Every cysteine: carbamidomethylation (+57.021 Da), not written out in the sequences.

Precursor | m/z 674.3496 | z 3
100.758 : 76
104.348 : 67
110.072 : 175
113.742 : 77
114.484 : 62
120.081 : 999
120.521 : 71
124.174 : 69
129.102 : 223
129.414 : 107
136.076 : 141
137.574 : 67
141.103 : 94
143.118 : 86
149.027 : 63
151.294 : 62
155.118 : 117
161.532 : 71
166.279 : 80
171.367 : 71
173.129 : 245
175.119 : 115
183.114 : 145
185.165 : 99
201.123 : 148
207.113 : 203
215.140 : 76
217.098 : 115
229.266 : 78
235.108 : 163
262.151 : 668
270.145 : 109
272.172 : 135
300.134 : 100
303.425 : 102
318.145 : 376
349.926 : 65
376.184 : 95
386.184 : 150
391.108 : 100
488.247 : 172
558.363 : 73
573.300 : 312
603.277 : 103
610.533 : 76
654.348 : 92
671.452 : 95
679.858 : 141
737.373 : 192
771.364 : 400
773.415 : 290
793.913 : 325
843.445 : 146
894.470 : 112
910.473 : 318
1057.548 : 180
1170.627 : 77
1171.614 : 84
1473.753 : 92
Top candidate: FSTVIDSTLFHSLPVDSR
Posterior probability: 0.99
Elemental formula: C91H141N23O29
Calculated mass: 2020.0266 Da
Error: +0.2 ppm
Share of listed intensity explained: 58%
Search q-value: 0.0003
Precursor neutral mass: 2020.027 Da
Ions assigned: imm H at 110.072, imm F at 120.081, int. TV-CO at 173.129, y1 at 175.119, int. TV-H2O at 183.114, int. TV at 201.123, a2 at 207.113, int. TL at 215.140, b2-H2O at 217.098, b2 at 235.108, y2 at 262.151, b3-H2O at 318.145, y5 at 573.300, y12 2+ at 679.858, y13 2+ at 737.373, y7 at 773.415, y14 2+ at 793.913, y15 2+ at 843.445, y8 at 910.473, y9 at 1057.548, y10 at 1170.627

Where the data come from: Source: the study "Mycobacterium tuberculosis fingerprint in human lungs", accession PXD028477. The study's record names Homo sapiens and Mycobacterium tuberculosis H37Rv. The sample: material: exhaled breath condensate; extract: total protein, trypsin digest. The proteins had been digested by trypsin. Instrument for these spectra: Q Exactive HF-X.